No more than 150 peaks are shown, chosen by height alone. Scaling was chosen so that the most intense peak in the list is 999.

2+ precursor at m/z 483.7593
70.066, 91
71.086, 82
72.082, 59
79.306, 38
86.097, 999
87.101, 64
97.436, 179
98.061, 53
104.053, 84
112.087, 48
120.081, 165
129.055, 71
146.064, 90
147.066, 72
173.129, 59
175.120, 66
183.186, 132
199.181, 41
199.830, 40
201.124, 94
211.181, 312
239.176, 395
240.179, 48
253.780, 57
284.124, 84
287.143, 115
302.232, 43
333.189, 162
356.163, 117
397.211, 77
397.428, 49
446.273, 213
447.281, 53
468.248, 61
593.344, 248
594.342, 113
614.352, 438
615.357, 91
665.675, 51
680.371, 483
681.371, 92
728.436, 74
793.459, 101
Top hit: [Acetyl]-MLSFLSAR (99%)
Molecular formula: C43H71N11O12S
Calculated mass: 965.5004 Da
Intensity explained: 56%
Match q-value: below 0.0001
Source protein: DNA excision repair protein ERCC-8 (Ercc8, Q8CFD5)
Residues: 1-8
Species: Mus musculus
Neutral mass: 965.504 Da
Interpreted peaks: immonium L/I = 86.097 | y6 = 680.371 | y5 = 593.344 | y4 = 446.273 | immonium F = 120.081 | y3 = 333.189 | b3-H2O = 356.163 | b2 = 287.143 | y5 iso1 = 594.342 | y7 = 793.459 | LS internal = 201.124 | y6 iso1 = 681.371 | a1 = 146.064 | immonium M = 104.053 | y1 = 175.120 | immonium L/I iso1 = 87.101 | LS-CO internal = 173.129 | y4 iso1 = 447.281 | immonium R-NH3 = 112.087

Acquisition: The sample was prepared from Mus musculus. Cleaved with trypsin. Data were collected with HCD fragmentation on Q Exactive Plus.